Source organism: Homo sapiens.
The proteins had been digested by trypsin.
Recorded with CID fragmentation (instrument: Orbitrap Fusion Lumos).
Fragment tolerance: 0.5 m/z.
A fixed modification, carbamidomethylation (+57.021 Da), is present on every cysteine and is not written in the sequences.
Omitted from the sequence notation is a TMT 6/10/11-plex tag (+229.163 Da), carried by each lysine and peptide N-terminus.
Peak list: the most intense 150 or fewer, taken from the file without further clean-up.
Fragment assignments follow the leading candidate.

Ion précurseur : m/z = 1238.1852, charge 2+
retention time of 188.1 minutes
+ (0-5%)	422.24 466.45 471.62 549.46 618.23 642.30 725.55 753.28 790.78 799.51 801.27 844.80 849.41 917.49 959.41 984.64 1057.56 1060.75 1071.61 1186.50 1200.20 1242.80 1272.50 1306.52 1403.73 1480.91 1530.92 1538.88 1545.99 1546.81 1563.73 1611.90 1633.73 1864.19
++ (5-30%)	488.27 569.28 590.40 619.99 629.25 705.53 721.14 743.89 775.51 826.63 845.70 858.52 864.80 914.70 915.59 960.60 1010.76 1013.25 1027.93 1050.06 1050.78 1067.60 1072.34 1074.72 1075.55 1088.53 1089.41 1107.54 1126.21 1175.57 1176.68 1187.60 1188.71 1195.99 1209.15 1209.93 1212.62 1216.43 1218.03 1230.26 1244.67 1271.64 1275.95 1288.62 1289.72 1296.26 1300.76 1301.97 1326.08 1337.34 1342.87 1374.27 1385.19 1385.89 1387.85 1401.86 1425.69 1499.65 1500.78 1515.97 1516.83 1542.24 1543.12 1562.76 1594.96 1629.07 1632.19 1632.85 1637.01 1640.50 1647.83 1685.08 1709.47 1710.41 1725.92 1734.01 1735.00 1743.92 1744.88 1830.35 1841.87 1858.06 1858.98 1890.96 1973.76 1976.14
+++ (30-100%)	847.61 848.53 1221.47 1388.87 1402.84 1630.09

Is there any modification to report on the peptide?
Negative.

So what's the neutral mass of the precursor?
By the relation M = (m/z − 1.00728) × 2, M is 2474.356 Da.

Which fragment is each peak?
590.40 a3, 629.25 y5, 725.55 y6-NH3, 826.63 y7-NH3, 847.61 b5, 848.53 b5 isotope, 914.70 y8, 915.59 y8 isotope, 960.60 b6, 1057.56 y9-NH3, 1060.75 a7, 1071.61 b7-NH3, 1074.72 y9, 1088.53 b7, 1175.57 b8, 1176.68 b8 isotope, 1187.60 y10, 1271.64 b9-NH3, 1272.50 b9-NH3 isotope, 1288.62 b9, 1300.76 y11, 1387.85 y12, 1401.86 b10, 1515.97 y13, 1611.90 y14-NH3, 1629.07 y14, 1632.85 b12, 1633.73 b12 isotope, 1725.92 y15-H2O, 1734.01 b13, 1735.00 b13 isotope, 1743.92 y15, 1858.06 y16

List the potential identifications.
IQFNDLQSLLCATLQNVLR
Probability correct: 0.99

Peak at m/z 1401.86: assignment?
m/z 1401.86 is b10: the first 10 residues (IQFNDLQSLL), charge 1+.

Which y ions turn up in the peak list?
y5, y8, y9, y10, y11, y12, y13, y14, y15 and y16.

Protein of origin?
Importin subunit beta-1 (KPNB1, Q14974), residues 575 to 593.

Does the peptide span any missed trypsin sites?
No, none.